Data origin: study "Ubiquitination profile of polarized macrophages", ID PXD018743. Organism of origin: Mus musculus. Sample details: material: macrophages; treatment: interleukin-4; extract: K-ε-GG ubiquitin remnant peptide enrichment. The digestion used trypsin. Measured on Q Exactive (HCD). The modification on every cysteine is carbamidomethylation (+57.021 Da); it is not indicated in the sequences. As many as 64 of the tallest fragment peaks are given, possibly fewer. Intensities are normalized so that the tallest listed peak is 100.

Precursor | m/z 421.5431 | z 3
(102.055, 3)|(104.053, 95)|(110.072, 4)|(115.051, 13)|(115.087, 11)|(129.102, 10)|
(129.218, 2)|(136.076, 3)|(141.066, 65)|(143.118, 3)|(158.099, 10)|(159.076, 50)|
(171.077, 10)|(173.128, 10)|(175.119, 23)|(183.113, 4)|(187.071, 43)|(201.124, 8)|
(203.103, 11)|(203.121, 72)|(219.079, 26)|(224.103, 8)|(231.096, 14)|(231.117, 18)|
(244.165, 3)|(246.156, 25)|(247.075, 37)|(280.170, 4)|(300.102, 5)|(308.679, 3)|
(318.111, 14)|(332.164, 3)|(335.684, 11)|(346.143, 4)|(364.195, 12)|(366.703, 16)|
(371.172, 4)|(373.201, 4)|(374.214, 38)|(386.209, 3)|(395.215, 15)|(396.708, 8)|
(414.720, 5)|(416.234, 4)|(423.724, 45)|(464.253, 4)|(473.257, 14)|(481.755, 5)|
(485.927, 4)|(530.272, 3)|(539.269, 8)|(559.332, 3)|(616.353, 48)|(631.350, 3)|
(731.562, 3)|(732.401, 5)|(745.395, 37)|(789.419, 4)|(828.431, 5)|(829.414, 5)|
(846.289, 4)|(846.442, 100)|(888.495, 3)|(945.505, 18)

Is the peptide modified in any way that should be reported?
Yes. To be listed: a diglycine remnant of ubiquitin on K7.

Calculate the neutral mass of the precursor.
Subtract 1.00728 from the m/z and multiply the result by 3: 1261.607 Da.

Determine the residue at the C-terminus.
R, arginine.

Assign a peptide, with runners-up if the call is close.
ADMVTEK[+114.0429]QAR
Confidence in the match: 0.99
Competing matches: none found

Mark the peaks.
y1 (175.119), y2 (246.156), y3 (374.214), y4 (616.353), y4^2 (308.679), y5 (745.395), y5^2 (373.201), y6 (846.442), y6^2 (423.724), y7 (945.505), y7^2 (473.257), b2 (187.071), b3 (318.111), y5-H2O^2 (364.195), y6-H2O (828.431), y6-NH3 (829.414), y6-H2O^2 (414.720), y7-H2O^2 (464.253), b3-H2O (300.102), a2 (159.076), internal VT-CO (173.128), internal VT-H2O (183.113), internal VT (201.124), internal TE-CO (203.103), internal MV-CO (203.121), internal DM-CO (219.079), internal TE (231.096), internal MV (231.117), internal DM (247.075), internal MVT (332.164), internal DMV (346.143), immonium E (102.055), immonium M (104.053)

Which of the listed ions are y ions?
y1, y2, y3, y4, y5, y6 and y7.

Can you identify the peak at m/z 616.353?
m/z 616.353 represents y4, namely the last 4 residues (KQAR), charge 1+.